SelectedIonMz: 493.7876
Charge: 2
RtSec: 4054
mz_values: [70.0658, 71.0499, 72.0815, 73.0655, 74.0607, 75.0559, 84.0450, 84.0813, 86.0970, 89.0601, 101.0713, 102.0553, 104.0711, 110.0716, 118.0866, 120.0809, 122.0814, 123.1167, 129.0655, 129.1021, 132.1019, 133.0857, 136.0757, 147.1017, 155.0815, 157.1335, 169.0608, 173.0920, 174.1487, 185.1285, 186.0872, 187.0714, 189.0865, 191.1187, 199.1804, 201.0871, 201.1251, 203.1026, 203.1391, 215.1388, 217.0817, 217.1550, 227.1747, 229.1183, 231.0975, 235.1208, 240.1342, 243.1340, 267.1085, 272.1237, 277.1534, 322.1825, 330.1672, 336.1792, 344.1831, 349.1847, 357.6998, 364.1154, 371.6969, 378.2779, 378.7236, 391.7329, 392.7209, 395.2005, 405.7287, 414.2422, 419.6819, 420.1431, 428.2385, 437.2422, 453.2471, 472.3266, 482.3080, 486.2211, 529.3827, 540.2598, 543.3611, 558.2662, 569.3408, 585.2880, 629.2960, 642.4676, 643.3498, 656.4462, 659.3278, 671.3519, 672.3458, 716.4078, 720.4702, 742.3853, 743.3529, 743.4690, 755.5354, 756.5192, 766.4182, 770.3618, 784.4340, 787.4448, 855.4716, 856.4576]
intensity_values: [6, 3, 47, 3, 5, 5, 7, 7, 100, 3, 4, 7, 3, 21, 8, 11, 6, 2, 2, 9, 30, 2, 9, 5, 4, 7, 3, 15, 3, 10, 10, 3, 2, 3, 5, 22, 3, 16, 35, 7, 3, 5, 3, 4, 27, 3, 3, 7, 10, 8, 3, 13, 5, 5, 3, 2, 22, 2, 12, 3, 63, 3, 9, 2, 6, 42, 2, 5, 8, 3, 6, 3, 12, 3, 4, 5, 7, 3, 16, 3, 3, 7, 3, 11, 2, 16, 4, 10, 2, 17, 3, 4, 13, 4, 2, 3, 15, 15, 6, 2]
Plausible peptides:
  HEKYLIAL | 99%
Mods: none
Calculated mass: 985.5597 Da
Precursor error: +1.0 ppm
Precursor neutral mass: 985.561 Da
Residues the ladder does not order: H1-E2
Peaks accounted for: 132.1019 y1 | 203.1391 y2 | 720.4702 y6 | 267.1085 b2 | 395.2005 b3 | 558.2662 b4 | 671.3519 b5 | 336.1792 b5^2+ | 784.4340 b6 | 392.7209 b6^2+ | 855.4716 b7 | 428.2385 b7^2+ | 185.1285 y2-18 | 540.2598 b4-18 | 766.4182 b6-18 | 84.0450 imm. E-18 | 84.0813 imm. K-17 | 86.0970 imm. L/I | 102.0553 imm. E | 110.0716 imm. H | 136.0757 imm. Y

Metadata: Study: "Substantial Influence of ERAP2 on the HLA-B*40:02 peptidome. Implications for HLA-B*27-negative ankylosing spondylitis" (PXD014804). The sample comes from Homo sapiens. The sample: strain: HMy2.C1R transfected with HLA-B*40:02; material: B lymphoblastoid cells; extract: HLA class I-bound peptides (W6/32 immunoaffinity, acid elution). The experiment did not involve protease digestion of the sample. The spectra come from Q Exactive, and fragmentation was by HCD.